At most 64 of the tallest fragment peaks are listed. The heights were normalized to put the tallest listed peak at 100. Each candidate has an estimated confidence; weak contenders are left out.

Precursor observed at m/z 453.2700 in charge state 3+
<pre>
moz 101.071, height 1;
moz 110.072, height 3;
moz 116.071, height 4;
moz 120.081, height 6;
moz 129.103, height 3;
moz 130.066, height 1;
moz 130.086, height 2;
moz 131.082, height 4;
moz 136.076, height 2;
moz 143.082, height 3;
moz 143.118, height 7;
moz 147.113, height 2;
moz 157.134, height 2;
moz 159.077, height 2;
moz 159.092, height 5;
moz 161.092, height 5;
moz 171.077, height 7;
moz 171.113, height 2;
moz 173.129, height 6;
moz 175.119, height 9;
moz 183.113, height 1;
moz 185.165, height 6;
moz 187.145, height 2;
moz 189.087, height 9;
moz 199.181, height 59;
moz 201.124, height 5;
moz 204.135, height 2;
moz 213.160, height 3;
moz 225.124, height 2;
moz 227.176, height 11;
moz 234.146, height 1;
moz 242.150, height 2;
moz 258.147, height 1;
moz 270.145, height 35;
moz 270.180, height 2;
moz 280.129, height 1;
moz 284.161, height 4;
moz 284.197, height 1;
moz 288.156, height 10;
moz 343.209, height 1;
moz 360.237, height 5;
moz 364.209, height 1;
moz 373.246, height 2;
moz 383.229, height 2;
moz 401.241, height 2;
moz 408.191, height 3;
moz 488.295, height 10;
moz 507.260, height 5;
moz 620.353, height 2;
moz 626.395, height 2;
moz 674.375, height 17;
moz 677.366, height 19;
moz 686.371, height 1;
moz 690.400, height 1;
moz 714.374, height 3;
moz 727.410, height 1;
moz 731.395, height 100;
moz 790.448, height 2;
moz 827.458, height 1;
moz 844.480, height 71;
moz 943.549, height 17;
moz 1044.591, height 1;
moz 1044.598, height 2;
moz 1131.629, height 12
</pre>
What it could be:
1) IISTVIGWQK(cam)R (90%)
Monoisotopic mass: 1356.7878 Da | Precursor mass error: +0.3 ppm | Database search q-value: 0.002 | Protein match: Kinesin-like protein (Tb10.61.1750, Q388B7) | Residues: 107-117 | Organism: Trypanosoma brucei | Measured neutral mass: 1356.788 Da | Stretches of unproven order: none
Fragment assignments:
- y1, 175.119
- y2, 360.237
- y3, 488.295
- y4, 674.375
- y5, 731.395
- y6, 844.480
- y7, 943.549
- y8, 1044.598
- y9, 1131.629
- b2, 227.176
- y2-NH3, 343.209
- y5-NH3, 714.374
- y6-NH3, 827.458
- a2, 199.181
- int(IG-CO), 143.118
- int(ST-CO), 161.092
- int(ST-H2O), 171.077
- int(IG), 171.113
- int(IS-CO), 173.129
- int(IS-H2O), 183.113
- int(VI-CO), 185.165
- int(ST), 189.087
- int(IS), 201.124
- int(VI), 213.160
- int(STV-H2O), 270.145
- int(VIG), 270.180
- int(STV), 288.156
- int(ISTV), 401.241
- imm. Q, 101.071
- imm. W, 159.092

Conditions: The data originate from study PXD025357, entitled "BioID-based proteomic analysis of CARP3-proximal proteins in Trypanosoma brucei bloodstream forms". Sample from Trypanosoma brucei. Sample conditions: material: cells; time: bloodstream form. Peptides were generated by digestion with trypsin. The instrument used was Q Exactive. Fragment m/z values are singly charged equivalents where a charge could be assigned, and as recorded otherwise.